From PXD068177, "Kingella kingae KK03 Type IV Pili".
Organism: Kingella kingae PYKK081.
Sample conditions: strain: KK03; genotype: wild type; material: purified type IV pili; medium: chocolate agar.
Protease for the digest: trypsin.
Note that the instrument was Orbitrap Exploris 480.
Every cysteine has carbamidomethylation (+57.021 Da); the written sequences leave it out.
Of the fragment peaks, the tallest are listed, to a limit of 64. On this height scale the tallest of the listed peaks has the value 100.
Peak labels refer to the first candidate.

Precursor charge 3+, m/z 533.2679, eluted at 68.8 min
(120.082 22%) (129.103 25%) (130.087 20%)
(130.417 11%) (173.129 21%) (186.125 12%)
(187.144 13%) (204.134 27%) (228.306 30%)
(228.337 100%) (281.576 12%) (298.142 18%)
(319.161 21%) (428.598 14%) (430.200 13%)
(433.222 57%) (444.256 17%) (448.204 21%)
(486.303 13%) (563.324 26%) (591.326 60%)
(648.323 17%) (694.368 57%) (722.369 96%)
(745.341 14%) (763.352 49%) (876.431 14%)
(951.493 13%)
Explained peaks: 204.13 -> y2 +GK | 319.16 -> y3 +D | 448.20 -> y4 +E | 648.32 -> y6 +TV | 763.35 -> y7 +D | 876.43 -> y8 +I | 444.26 -> b4 | 591.33 -> b5 +F | 722.37 -> b6 +M | 129.10 -> y1-H2O | 130.09 -> y1-NH3 | 186.13 -> y2-H2O | 745.34 -> y7-H2O | 694.37 -> a6 | 120.08 -> immonium F
First choice: RLSSFMIDTVEDGK - very strong, 99%
PTMs: none
Formula: C68H112N18O24S
Matched intensity: 58%
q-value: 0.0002
Stretches of unproven order: R1-S4, T9-V10, G13-K14